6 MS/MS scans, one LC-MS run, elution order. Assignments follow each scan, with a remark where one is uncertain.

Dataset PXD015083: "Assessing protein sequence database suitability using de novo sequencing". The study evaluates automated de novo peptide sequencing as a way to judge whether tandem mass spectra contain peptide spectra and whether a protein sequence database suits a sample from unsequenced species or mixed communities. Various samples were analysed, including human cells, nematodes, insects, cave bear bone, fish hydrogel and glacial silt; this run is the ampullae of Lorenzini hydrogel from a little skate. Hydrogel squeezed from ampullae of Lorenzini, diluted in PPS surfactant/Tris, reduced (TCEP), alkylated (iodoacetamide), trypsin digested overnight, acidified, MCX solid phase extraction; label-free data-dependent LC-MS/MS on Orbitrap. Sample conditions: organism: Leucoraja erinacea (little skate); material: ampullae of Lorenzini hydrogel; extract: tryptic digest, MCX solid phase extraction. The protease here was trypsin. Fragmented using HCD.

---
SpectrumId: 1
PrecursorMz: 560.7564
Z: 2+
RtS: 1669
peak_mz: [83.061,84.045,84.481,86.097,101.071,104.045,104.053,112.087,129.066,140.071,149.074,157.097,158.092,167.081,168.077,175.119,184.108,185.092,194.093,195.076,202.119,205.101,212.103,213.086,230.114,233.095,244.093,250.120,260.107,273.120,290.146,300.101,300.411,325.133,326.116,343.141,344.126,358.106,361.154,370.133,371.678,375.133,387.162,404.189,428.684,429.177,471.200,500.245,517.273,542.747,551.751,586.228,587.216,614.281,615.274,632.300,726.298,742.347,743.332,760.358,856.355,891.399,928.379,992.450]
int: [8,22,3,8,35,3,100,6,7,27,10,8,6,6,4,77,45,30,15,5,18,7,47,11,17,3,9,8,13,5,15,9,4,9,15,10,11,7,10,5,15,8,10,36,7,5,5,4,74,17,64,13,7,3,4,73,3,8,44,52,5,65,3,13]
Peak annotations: 175.12 is y1 | 290.15 is y2 | 404.19 is y3 | 517.27 is y4 | 632.30 is y5 | 760.36 is y6 | 891.40 is y7 | 992.45 is y8 | 230.11 is b2 | 361.15 is b3 | 158.09 is y1-NH3 | 273.12 is y2-NH3 | 387.16 is y3-NH3 | 500.25 is y4-NH3 | 615.27 is y5-NH3 | 742.35 is y6-H2O | 743.33 is y6-NH3 | 371.68 is y6-H2O 2+ | 212.10 is b2-H2O | 213.09 is b2-NH3 | 343.14 is b3-H2O | 344.13 is b3-NH3 | 471.20 is b4-H2O | 586.23 is b5-H2O | 587.22 is b5-NH3 | 928.38 is b8-H2O | 101.07 is a1 | 202.12 is a2 | 551.75 is precursor-H2O 2+ | 205.10 is internal-TM-CO | 233.10 is internal-TM | 244.09 is internal-QN(+0.98) | 260.11 is internal-MQ | 375.13 is internal-MQN(+0.98) | 84.05 is imm Q-NH3 | 86.10 is imm L/I | 104.05 is imm M | 112.09 is imm R-NH3
Sequence: QTMQN(+0.98)LNDR, very strong, 99%
Mods: deamidation on N5 | Stretches of unproven order: none

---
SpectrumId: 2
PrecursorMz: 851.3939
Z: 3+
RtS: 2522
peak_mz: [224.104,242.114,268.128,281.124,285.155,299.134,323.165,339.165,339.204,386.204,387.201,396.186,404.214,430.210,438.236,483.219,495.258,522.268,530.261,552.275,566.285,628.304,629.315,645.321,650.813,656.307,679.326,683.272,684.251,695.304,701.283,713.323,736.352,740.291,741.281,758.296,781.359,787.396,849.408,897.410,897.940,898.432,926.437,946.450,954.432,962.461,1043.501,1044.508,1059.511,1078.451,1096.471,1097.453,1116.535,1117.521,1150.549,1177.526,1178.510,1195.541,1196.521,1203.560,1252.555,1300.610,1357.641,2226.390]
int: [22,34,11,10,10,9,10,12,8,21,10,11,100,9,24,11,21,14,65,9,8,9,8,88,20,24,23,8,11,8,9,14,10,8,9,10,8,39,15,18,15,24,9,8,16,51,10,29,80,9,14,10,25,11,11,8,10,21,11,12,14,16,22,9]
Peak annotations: 629.32 is y7 | 946.45 is y10 | 1059.51 is y11 | 530.26 is y11 2+ | 1116.54 is y12 | 1203.56 is y13 | 1300.61 is y14 | 650.81 is y14 2+ | 1357.64 is y15 | 679.33 is y15 2+ | 849.41 is y19 2+ | 897.94 is y20 2+ | 926.44 is y21 2+ | 701.28 is b9 | 758.30 is b10 | 1096.47 is b14 | 1195.54 is b15 | 1252.56 is b16 | 683.27 is b9-H2O | 684.25 is b9-NH3 | 740.29 is b10-H2O | 741.28 is b10-NH3 | 1078.45 is b14-H2O | 1177.53 is b15-H2O | 1178.51 is b15-NH3 | 242.11 is internal-P(+15.99)GA | 268.13 is internal-GPP(+15.99) | 285.16 is internal-GAVG | 299.13 is internal-GPSG | 339.17 is internal-AGPP(+15.99) | 438.24 is internal-PP(+15.99)GAV | 483.22 is internal-P(+15.99)GAP(+15.99)GA | 495.26 is internal-PP(+15.99)GAVG
Sequence: GNDGASGAAGPP(+15.99)GAVGPSGP(+15.99)P(+15.99)GFP(+15.99)GAP(+15.99)GAK, weak, 40%

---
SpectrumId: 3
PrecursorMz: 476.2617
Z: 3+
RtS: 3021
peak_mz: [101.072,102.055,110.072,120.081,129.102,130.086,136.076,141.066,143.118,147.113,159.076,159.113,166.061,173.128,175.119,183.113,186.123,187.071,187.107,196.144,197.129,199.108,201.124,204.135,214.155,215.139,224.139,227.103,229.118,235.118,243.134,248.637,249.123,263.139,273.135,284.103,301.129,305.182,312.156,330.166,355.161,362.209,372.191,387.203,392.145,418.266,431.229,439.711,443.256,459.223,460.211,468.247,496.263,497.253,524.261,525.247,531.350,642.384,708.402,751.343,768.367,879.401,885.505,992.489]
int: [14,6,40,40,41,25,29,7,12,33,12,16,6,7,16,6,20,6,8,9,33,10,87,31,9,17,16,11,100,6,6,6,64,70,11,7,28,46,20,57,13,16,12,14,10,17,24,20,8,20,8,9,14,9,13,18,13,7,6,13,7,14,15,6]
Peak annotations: 147.11 is y1 | 204.14 is y2 | 305.18 is y3 | 418.27 is y4 | 531.35 is y5 | 885.51 is y8 | 443.26 is y8 2+ | 768.37 is b6 | 129.10 is y1-H2O | 130.09 is y1-NH3 | 186.12 is y2-H2O | 187.11 is y2-NH3 | 201.12 is y4-NH3 2+ | 642.38 is y6-NH3 | 387.20 is b3-H2O | 524.26 is b4-H2O | 879.40 is b7-NH3 | 439.71 is b7-H2O 2+ | 992.49 is b8-NH3 | 355.16 is internal-PEQ | 468.25 is internal-PEQL | 101.07 is imm Q | 102.06 is imm E | 110.07 is imm H | 120.08 is imm F
Sequence: (+57.02)-SLFHPEQLITGK, very weak, 30%

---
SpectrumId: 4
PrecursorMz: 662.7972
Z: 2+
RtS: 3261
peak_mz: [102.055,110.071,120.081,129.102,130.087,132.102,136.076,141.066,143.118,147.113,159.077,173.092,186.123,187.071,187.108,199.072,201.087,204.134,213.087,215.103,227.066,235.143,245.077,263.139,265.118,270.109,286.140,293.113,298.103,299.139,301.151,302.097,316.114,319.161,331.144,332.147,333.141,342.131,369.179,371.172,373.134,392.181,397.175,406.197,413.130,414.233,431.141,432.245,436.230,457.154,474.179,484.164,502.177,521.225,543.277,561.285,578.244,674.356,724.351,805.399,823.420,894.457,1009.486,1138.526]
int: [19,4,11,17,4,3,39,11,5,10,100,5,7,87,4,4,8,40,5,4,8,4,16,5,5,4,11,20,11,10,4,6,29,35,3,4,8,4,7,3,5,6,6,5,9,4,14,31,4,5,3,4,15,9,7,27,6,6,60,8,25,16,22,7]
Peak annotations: none
Sequence: not identified

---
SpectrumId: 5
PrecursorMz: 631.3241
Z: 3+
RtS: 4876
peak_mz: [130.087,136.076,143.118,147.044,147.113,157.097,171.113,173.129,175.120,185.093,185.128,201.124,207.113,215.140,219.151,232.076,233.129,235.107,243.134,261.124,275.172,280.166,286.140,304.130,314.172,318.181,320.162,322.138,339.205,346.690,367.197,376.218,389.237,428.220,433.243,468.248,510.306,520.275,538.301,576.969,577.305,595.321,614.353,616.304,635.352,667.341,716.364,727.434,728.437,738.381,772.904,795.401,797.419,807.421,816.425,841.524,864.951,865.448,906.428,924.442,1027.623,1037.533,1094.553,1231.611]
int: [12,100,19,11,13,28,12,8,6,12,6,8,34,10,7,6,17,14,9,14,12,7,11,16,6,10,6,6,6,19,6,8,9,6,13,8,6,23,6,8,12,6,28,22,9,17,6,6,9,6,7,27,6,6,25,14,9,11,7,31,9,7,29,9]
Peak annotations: none
Sequence: not identified

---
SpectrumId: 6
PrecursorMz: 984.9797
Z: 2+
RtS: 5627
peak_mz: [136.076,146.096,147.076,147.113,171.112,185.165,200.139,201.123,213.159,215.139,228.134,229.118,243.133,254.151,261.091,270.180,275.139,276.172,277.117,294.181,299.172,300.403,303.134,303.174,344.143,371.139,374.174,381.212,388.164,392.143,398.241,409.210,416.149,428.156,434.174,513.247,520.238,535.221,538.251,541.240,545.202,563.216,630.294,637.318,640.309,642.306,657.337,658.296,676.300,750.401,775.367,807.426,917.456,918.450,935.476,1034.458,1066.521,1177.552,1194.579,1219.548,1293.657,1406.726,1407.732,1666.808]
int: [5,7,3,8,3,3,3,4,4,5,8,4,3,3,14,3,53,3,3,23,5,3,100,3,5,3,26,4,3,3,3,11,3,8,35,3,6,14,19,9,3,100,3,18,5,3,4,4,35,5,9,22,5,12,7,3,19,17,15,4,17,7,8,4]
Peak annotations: 147.11 is y1 | 294.18 is y2 | 409.21 is y3 | 538.25 is y4 | 637.32 is y5 | 750.40 is y6 | 229.12 is b2 | 276.17 is y2-H2O | 520.24 is y4-H2O | 201.12 is a2
Sequence: LDSELRNM(+15.99)QDLVEDFK at M+1, strong, 85%
Mods: oxidation on M8 | Stretches of unproven order: L1-D2, S3-D10